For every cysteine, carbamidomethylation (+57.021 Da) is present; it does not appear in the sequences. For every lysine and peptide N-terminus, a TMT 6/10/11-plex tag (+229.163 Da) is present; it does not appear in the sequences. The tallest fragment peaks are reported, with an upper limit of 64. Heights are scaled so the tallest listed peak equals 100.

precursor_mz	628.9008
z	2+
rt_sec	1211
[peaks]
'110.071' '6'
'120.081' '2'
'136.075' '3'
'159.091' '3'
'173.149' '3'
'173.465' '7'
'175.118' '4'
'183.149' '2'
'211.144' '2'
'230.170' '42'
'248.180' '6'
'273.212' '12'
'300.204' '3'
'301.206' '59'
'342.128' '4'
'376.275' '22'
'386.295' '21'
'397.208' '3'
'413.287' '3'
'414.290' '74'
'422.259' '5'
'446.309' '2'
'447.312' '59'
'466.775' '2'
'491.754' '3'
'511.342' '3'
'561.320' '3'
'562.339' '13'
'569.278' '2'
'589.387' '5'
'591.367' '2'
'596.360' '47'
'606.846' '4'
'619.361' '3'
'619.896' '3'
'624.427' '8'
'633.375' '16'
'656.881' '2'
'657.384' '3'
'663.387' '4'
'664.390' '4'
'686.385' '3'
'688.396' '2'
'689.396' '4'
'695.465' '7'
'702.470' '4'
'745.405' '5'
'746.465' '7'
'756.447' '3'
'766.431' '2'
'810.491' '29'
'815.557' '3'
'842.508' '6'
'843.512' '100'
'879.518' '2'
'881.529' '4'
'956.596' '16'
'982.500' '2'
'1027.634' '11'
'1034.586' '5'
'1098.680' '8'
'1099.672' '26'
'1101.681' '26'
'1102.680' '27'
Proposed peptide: ALPLADAK - 99%
Molecular formula: C52[13C]8H103N11[15N]2O15
Monoisotopic mass: 1255.7906 Da
Precursor error: -2.8 ppm
Intensity explained: 65%
Cleavages seen: 7 of 7
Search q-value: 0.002
Source protein: H/ACA ribonucleoprotein complex subunit 2 (CTHT_0063460, G0SEE5)
Location: 110-117
Species: Chaetomium thermophilum
Precursor neutral mass: 1255.787 Da
Order not fixed by the main ion series: none
Annotation: 376.28: y1 | 447.31: y2 | 562.34: y3 | 633.38: y4 | 746.47: y5 | 843.51: y6 | 422.26: y6++ | 956.60: y7 | 301.21: b1 | 414.29: b2 | 511.34: b3 | 624.43: b4 | 695.47: b5 | 810.49: b6 | 881.53: b7 | 273.21: a1 | 386.30: a2 | 619.90: precursor-H2O++ | 183.15: internal-LP-CO | 211.14: internal-LP | 397.21: internal-PLAD | 230.17: tag ion

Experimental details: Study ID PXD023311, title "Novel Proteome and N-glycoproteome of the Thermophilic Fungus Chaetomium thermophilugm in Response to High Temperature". The origin of the sample is Thermochaetoides thermophila. Recorded for this sample: strain: CGMCC 3.17990; material: mycelium; medium: CCM medium; time: 3 days growth; temperature: 30, 50 and 55 °C mixed in one TMT set; fraction: 10. enzyme=trypsin. Spectra from Q Exactive Plus, fragmentation method HCD.